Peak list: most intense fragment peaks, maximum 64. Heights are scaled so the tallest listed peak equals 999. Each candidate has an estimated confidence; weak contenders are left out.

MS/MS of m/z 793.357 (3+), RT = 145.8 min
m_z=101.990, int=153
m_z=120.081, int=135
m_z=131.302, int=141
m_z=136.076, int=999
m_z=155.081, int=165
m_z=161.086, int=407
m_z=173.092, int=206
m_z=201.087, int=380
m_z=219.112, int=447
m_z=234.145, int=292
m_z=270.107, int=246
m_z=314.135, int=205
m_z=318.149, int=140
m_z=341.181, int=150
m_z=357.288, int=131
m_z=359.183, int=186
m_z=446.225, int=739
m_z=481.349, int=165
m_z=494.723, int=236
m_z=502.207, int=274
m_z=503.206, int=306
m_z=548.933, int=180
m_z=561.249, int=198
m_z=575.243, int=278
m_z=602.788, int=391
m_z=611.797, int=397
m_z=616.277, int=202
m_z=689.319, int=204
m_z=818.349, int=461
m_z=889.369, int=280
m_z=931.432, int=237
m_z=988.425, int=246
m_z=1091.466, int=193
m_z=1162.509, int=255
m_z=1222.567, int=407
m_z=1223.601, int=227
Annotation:
ion	m/z
y2 +SK	234.145
y4 +PD	446.225
y5 +D	561.249
y6 +Q	689.319
y8 +LE	931.432
y9 +C(cam)	1091.466
y10 +A	1162.509
b5	616.277
b7 +SD	818.349
b8 +A	889.369
b9 +V	988.425
Candidate: LC(cam)DQVSDAVLDAC(cam)LEQDPDSK - very strong, 99%
Modifications: carbamidomethylation on C2 and carbamidomethylation on C13; Theoretical neutral mass: 2377.0414 Da; Bond coverage: 11 of 20; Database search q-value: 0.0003; Precursor neutral mass: 2377.049 Da

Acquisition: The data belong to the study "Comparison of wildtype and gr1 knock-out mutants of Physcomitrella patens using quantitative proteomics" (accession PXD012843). The biological material was derived from Physcomitrium patens. The sample: material: protonema; treatment: high light; time: 1 h; mixed genotypes: wild type background (plastid roGFP2 sensor line) and gr1 knockout. Digest: trypsin. The measurements used Q Exactive as the mass spectrometer and HCD for fragmentation.